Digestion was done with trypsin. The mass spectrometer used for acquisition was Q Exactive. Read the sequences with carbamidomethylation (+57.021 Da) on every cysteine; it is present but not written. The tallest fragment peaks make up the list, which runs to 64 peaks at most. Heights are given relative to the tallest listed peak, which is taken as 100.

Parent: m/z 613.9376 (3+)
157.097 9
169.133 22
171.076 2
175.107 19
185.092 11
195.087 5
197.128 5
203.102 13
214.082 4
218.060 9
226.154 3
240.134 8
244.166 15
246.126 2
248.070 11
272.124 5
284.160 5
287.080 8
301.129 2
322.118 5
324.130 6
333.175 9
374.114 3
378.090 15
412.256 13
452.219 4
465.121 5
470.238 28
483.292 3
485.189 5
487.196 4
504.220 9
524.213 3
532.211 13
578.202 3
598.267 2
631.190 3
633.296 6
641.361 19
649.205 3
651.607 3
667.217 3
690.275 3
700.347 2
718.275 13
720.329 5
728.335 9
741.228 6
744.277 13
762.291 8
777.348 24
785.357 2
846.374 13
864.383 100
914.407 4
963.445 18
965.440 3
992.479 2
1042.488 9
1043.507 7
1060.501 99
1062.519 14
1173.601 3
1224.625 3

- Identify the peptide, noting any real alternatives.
  TTSCGCLPVSGSYHGEK
Estimated probability: 99%
Lower-ranked matches: -

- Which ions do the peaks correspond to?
  m/z 864.383: y8
m/z 1060.501: y10
m/z 470.238: y4
m/z 777.348: y7
m/z 169.133: internal PV-CO
m/z 175.107: a2
m/z 963.445: y9
m/z 378.090: internal CGC
m/z 846.374: y8-H2O
m/z 203.102: b2
m/z 248.070: internal SC
m/z 185.092: b2-H2O
m/z 218.060: internal CG
m/z 333.175: y3
m/z 1042.488: y10-H2O
m/z 762.291: b7-H2O
m/z 324.130: internal HGE
m/z 633.296: y5
m/z 720.329: y6
m/z 284.160: internal PVS
m/z 197.128: internal PV
m/z 465.121: internal SCGC
m/z 195.087: internal HG
m/z 272.124: b3-H2O
m/z 487.196: internal YHGE
m/z 452.219: y4-H2O
m/z 1173.601: y11
m/z 667.217: b6
m/z 649.205: b6-H2O
m/z 301.129: internal YH

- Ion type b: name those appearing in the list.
  b2 and b6.

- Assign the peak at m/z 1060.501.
  The peak at m/z 1060.501 is y10: the last 10 residues (PVSGSYHGEK), charge 1+.

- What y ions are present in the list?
  y3, y4, y5, y6, y7, y8, y9, y10 and y11.